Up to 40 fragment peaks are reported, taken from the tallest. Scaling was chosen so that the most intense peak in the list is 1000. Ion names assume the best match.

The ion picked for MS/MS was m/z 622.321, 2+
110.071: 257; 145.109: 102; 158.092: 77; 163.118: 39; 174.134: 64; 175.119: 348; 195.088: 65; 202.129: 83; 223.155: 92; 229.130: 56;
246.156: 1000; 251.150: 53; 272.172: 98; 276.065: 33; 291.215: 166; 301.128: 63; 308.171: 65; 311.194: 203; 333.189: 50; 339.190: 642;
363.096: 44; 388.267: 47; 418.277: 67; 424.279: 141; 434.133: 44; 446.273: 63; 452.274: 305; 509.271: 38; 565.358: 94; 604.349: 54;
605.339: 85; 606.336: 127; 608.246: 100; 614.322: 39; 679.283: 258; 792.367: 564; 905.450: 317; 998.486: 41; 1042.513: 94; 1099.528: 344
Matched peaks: 175.119 -> y1, 246.156 -> y2, 608.246 -> y5, 679.283 -> y6, 792.367 -> y7, 905.450 -> y8, 1042.513 -> y9, 202.129 -> b1, 339.190 -> b2, 452.274 -> b3, 565.358 -> b4, 998.486 -> b8, 158.092 -> y1-NH3, 229.130 -> y2-NH3, 174.134 -> a1, 311.194 -> a2, 424.279 -> a3, 223.155 -> int. HI-CO, 251.150 -> int. HI, 276.065 -> int. C(cam)D, 363.096 -> int. SC(cam)D, 434.133 -> int. ASC(cam)D, 110.071 -> imm H, 145.109 -> intact tag
What it could be:
1. (itraq4)-GHIIASC(cam)DAR (99%)
Mods: an iTRAQ 4-plex tag on the N-terminus and carbamidomethylation on C7; Chemical formula: C48[13C]3H86N17[15N]O16S; Calculated monoisotopic mass: 1242.6261 Da; Bond coverage: 7 of 9; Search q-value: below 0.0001; Observed mass: 1242.627 Da; Stretches of unproven order: S6-D8

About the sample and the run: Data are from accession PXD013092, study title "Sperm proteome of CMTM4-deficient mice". The sample is from Mus musculus. Recorded for this sample: material: sperm; itraq mix: Cmtm4 knockout and wild type. Proteins were cut into peptides with trypsin. Tandem mass spectra were obtained on Q Exactive.